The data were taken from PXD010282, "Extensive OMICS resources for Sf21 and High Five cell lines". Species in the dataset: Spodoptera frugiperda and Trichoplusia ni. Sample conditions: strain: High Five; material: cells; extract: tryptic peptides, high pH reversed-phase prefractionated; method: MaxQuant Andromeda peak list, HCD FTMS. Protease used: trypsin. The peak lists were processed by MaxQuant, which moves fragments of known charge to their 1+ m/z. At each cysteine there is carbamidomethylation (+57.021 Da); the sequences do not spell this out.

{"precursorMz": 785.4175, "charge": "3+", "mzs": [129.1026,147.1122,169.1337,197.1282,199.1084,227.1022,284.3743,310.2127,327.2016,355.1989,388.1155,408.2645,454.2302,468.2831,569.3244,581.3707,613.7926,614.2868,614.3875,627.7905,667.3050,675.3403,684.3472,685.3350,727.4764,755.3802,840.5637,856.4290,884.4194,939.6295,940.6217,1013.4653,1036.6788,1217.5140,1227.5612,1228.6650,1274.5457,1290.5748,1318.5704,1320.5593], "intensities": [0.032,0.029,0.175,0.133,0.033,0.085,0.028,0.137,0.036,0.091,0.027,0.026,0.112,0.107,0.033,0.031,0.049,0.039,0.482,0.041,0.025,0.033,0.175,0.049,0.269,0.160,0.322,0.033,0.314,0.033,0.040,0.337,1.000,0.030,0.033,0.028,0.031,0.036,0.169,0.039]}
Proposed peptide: LRGNQDAEEM[Oxidation]GTPVILPTGVLK
Assignment confidence: very strong, 99%
Also possible: none
Modifications: oxidation on M10; Theoretical neutral mass: 2353.2311 Da; Share of listed intensity explained: 85%; Bond coverage: 12 of 21; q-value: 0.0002; Protein: Nuclear pore complex protein Nup153 (LOC113506133, A0A7E5WVF1); Location: 378-399; Taxon: Trichoplusia ni; Residues whose order the peaks leave open: L1-Q5, M10-G11, P17-L21
Matched peaks: 129.1026 is y1-18 | 147.1122 is y1 | 169.1337 is int. PV-28 | 197.1282 is int. PV | 199.1084 is int. TP | 310.2127 is int. PVI | 355.1989 is int. GTPV | 468.2831 is int. PTGVL | 569.3244 is b5 | 614.3875 is y6 | 667.3050 is b6-17 | 684.3472 is b6 | 727.4764 is y7 | 755.3802 is b7 | 840.5637 is y8 | 856.4290 is a8 | 884.4194 is b8 | 939.6295 is y9 | 1013.4653 is b9 | 1036.6788 is y10 | 1217.5140 is b11 | 1290.5748 is a12 | 1318.5704 is b12